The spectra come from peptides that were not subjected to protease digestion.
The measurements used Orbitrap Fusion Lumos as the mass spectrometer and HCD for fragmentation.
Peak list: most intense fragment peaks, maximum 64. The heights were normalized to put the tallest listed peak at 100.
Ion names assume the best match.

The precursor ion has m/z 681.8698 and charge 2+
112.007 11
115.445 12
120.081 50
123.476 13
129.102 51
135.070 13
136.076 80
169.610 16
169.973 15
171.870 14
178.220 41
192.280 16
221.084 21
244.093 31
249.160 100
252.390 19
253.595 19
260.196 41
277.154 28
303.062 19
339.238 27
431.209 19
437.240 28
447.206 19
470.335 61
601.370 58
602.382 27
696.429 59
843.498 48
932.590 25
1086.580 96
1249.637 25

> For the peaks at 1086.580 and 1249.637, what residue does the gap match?
They sit 163.057 apart, and that matches tyrosine (Y) (residue mass 163.063).

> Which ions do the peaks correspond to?
260.196 -> y2 +KL; 470.335 -> y4 +PI; 696.429 -> y6 +PE; 843.498 -> y7 +F; 1086.580 -> y9 +NE; 1249.637 -> y10 +Y; 277.154 -> b2 +LY; 249.160 -> a2; 244.093 -> internal NE; 339.238 -> internal PIK; 437.240 -> internal PEPI; 120.081 -> imm. F; 136.076 -> imm. Y

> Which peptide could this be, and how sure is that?
LYNEFPEPIKL
Estimated probability: 99%
Alternative assignments: n/a

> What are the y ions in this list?
y2, y4, y6, y7, y9 and y10.

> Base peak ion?
The ion at m/z 249.160 is a2, corresponding to the first 2 residues (LY), charge 1+, minus CO.